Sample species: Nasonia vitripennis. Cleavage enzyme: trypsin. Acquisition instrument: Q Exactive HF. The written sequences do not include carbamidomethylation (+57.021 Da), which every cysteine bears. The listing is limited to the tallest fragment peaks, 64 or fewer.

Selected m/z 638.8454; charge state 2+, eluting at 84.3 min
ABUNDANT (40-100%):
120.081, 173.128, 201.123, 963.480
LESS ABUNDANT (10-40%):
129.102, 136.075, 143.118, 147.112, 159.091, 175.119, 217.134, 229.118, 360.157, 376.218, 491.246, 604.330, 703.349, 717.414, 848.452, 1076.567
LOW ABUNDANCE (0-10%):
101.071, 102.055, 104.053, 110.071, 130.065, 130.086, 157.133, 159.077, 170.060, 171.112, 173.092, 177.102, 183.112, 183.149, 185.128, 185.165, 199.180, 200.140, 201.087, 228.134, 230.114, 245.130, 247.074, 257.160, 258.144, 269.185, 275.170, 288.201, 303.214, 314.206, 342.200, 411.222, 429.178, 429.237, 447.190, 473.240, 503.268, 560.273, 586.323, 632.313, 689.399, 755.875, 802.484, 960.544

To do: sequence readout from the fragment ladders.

Neutral precursor mass: 1275.676 Da, from m/z 638.8454 at charge 2+.

y series, read from the C-terminus, beginning at water plus a proton (19.018):
y1 147.112: +128.094 = K
y2 275.170: +128.058 = Q
y3 376.218: +101.048 = T
y4 491.246: +115.028 = D
y5 604.330: +113.084 = L/I
y6 717.414: +113.084 = L/I
y7 848.452: +131.038 = M
y8 963.480: +115.028 = D
y9 1076.567: +113.087 = L/I
Delta mass, final y ion to intact peptide (MH+): 200.12 = a gap that may be L/I + S, or T + V (this step gives no order)

We read the b series from the N-terminus, starting from a proton (1.007):
b2 201.123: +200.116 = a gap that may be L/I + S, or T + V (this step gives no order)
b3 314.206: +113.083 = L/I
b4 429.237: +115.031 = D
b5 560.273: +131.036 = M

What the steps support is <200.116>LDMLLDTQK; they leave the rest open. L = Leu or Ile.

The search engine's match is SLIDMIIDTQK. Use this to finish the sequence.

200.116 Da is SL, whose residues add up to 200.116.
Whole peptide: calculated 1275.674 Da, measured 1275.676.

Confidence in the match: 99%
Fragment annotation:
101.071,imm(Q)
104.053,imm(M)
129.102,y1-H2O
130.086,y1-NH3
147.112,y1
173.128,a2
183.112,b2-H2O
201.123,b2
229.118,ID internal
230.114,TQ internal
245.130,MI internal
247.074,DM internal
257.160,y2-H2O
258.144,y2-NH3
275.170,y2
314.206,b3
342.200,LID internal
360.157,IDM internal
376.218,y3
411.222,b4-H2O
429.237,b4
473.240,y4-H2O
491.246,y4
560.273,b5
586.323,y5-H2O
604.330,y5
717.414,y6
848.452,y7
963.480,y8
1076.567,y9